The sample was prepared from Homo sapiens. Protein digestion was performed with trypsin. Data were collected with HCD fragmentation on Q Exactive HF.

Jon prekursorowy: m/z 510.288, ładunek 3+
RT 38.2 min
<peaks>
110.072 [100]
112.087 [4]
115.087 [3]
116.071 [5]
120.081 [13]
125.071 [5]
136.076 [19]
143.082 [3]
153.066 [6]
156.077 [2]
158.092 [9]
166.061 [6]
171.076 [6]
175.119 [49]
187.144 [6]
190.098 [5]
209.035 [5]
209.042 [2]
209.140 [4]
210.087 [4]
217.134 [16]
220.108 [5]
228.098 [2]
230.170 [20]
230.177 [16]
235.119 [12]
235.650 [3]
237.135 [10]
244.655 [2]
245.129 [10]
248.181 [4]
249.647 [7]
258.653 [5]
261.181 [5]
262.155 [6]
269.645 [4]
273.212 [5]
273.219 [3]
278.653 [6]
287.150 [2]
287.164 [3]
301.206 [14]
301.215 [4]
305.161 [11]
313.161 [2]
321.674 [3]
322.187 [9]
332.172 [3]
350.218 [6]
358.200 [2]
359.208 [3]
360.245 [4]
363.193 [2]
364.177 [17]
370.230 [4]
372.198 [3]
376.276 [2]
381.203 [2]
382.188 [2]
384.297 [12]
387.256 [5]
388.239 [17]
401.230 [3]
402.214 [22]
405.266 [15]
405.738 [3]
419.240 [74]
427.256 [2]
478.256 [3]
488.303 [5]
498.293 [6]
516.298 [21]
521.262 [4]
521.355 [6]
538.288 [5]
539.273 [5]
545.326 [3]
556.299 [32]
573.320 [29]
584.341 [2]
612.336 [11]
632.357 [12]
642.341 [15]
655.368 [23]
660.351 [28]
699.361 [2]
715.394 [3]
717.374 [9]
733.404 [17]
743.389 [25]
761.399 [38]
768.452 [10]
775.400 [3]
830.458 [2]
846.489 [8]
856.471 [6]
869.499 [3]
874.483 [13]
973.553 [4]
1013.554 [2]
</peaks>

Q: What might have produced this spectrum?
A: (tmt)-ASQGSTLVHPFR
Reliability: secure

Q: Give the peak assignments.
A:
| m/z | ion |
|---|---|
| 110.07 | Imm-H |
| 419.24 | y3 |
| 175.12 | y1 |
| 761.40 | b6 |
| 556.30 | y4 |
| 573.32 | b4 |
| 660.35 | b5 |
| 743.39 | b6-H2O |
| 655.37 | y5 |
| 402.21 | y3-NH3 |
| 516.30 | b3 |
| 230.17 | whole tag |
| 388.24 | b2 |
| 733.40 | a6 |
| 217.13 | int(PF-CO) |
| 642.34 | b5-H2O |
| 301.21 | b1 |
| 874.48 | b7 |
| 120.08 | Imm-F |
| 632.36 | a5 |
| 235.12 | int(HP) |
| 305.16 | y2-NH3 |
| 237.14 | int(VH) |
| 768.45 | y6 |
| 245.13 | int(PF) |
| 158.09 | y1-NH3 |
| 322.19 | y2 |
| 846.49 | a7 |
| 278.65 | y4^2+ |
| 498.29 | b3-H2O |
| 856.47 | b7-H2O |
| 350.22 | int(LVH) |
| 273.21 | a1 |
| 488.30 | a3 |
| 538.29 | y4-H2O |
| 539.27 | y4-NH3 |
| 370.23 | b2-H2O |
| 360.25 | a2 |
| 112.09 | Imm-R-NH3 |
| 973.55 | b8 |
| 209.14 | int(VH-CO) |
| 869.50 | y7 |
| 401.23 | y3-H2O |
| 545.33 | a4 |
| 382.19 | int(HPF) |
| 1013.55 | y9 |

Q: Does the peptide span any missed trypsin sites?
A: None were missed.